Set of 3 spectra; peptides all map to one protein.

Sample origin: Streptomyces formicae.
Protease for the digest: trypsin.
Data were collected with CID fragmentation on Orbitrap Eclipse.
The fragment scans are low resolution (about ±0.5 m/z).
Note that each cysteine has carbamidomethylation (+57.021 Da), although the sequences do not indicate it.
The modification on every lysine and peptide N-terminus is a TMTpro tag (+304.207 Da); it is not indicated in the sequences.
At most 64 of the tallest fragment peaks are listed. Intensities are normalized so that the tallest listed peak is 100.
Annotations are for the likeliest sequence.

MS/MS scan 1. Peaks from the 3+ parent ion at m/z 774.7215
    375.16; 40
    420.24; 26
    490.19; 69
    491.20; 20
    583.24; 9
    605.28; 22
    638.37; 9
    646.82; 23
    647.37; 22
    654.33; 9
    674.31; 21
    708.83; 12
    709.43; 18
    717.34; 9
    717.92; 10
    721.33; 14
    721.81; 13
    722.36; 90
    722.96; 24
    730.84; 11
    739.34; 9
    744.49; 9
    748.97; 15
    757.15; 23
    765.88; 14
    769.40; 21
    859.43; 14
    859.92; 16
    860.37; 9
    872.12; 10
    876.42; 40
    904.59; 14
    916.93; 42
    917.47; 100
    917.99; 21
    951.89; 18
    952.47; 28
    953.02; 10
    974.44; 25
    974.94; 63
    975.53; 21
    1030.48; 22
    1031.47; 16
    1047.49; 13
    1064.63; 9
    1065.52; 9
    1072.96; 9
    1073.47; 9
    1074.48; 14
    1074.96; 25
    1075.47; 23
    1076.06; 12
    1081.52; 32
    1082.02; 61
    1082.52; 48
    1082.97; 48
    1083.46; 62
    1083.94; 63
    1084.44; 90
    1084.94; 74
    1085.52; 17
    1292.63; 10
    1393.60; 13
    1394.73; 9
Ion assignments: {"375.16": "y3", "420.24": "b1", "490.19": "y4", "491.20": "y4 iso1", "583.24": "b2", "605.28": "y5", "646.82": "y9^2", "654.33": "b3", "769.40": "b4", "859.92": "b10^2", "917.47": "b11^2", "951.89": "y14^2", "974.94": "b12^2", "1030.48": "b6", "1031.47": "b6 iso1", "1074.48": "b14^2", "1292.63": "y9"}
Top candidate: DYADFNPSAKDDAER (prob. 0.99)

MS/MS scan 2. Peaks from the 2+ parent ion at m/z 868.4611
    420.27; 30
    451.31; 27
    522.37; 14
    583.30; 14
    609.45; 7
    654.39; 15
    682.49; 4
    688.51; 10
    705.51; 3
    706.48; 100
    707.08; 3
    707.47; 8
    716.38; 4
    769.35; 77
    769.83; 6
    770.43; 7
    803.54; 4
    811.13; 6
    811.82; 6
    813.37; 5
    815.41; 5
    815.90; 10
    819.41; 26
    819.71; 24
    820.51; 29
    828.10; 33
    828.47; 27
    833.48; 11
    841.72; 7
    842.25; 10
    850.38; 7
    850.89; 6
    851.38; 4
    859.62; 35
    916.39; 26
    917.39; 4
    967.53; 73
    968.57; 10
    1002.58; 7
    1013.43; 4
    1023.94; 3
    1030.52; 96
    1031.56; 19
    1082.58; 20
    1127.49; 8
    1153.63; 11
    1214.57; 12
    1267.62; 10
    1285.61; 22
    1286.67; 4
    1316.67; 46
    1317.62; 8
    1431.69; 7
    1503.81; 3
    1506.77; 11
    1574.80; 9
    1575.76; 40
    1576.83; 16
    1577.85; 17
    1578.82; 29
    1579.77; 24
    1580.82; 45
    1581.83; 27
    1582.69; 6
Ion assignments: {"420.27": "b1", "451.31": "y1", "522.37": "y2", "583.30": "b2", "609.45": "y3", "654.39": "b3", "688.51": "y4-H2O", "706.48": "y4", "769.35": "b4", "803.54": "y5-NH3", "820.51": "y5", "859.62": "precursor-H2O^2", "916.39": "b5", "917.39": "b5 iso1", "967.53": "y6", "968.57": "y6 iso1", "1002.58": "a6", "1013.43": "b6-NH3", "1030.52": "b6", "1031.56": "b6 iso1", "1082.58": "y7", "1127.49": "b7", "1153.63": "y8", "1214.57": "b8", "1267.62": "b9-H2O", "1285.61": "b9", "1286.67": "b9 iso1", "1316.67": "y9", "1317.62": "y9 iso1"}
Top candidate: DYADFNPSAK (prob. 0.99)

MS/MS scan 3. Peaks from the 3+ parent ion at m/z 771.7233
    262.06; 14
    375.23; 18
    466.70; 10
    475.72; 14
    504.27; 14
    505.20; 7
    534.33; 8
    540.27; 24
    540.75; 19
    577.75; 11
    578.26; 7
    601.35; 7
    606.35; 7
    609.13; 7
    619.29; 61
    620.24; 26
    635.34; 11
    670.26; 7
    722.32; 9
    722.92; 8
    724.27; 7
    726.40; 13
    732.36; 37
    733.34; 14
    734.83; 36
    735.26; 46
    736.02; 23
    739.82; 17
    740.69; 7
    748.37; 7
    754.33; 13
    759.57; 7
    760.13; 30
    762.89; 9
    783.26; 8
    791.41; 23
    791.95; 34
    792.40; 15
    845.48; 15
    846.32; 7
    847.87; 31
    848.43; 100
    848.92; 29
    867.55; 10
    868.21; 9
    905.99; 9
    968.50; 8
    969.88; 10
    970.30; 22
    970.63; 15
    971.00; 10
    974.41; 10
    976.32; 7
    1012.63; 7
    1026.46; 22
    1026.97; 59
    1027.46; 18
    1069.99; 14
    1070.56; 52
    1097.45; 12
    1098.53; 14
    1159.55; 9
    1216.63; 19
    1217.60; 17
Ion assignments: {"262.06": "y2", "375.23": "y3", "504.27": "y4", "534.33": "b3", "577.75": "b9^2", "601.35": "y5-H2O", "606.35": "b10^2", "609.13": "y11^2", "619.29": "y5", "620.24": "y5 iso1", "635.34": "b4", "670.26": "b11^2", "724.27": "y13^2", "732.36": "y6", "733.34": "y6 iso1", "735.26": "b12^2", "748.37": "b5-H2O", "791.41": "b13^2", "845.48": "y7", "846.32": "y7 iso1", "848.43": "b14^2", "867.55": "b6", "968.50": "b7", "970.30": "b16^2", "974.41": "y8", "976.32": "y18^2", "1026.97": "b17^2", "1069.99": "b18^2", "1097.45": "b8", "1159.55": "y10", "1216.63": "y11", "1217.60": "y11 iso1"}
Top candidate: GTATMTTEGGQELIDELSR (prob. 0.99)

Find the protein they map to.
Putative oxidoreductase (KY5_3731c, A0A291QAM4).

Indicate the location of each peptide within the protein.
GTATMTTEGGQELIDELSR (82-100), DYADFNPSAK (106-115), DYADFNPSAKDDAER (106-120).

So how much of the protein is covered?
Of 134 residues, they cover 34 (25%).